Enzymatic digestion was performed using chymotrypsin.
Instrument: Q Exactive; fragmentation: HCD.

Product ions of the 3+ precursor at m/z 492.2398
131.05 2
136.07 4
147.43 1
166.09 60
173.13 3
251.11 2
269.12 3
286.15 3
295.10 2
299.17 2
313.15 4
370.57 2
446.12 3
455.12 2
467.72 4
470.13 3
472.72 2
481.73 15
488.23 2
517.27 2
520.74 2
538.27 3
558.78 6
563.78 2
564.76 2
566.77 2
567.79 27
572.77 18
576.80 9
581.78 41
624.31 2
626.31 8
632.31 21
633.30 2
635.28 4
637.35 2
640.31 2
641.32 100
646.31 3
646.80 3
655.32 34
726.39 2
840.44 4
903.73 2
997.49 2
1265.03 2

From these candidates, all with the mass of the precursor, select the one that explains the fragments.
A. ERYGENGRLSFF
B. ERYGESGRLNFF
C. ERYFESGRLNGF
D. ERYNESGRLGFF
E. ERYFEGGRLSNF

A, i.e. ERYGENGRLSFF.

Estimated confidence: 99%
Annotation: 166.09 (y1) | 313.15 (y2) | 726.39 (y6) | 840.44 (y7) | 286.15 (b2) | 635.28 (b5) | 481.73 (b8++) | 538.27 (b9++) | 581.78 (b10++) | 655.32 (b11++) | 269.12 (b2-NH3) | 488.23 (b4-H2O) | 472.72 (b8-H2O++) | 572.77 (b10-H2O++) | 646.31 (b11-H2O++) | 646.80 (b11-NH3++) | 136.07 (Imm-Y)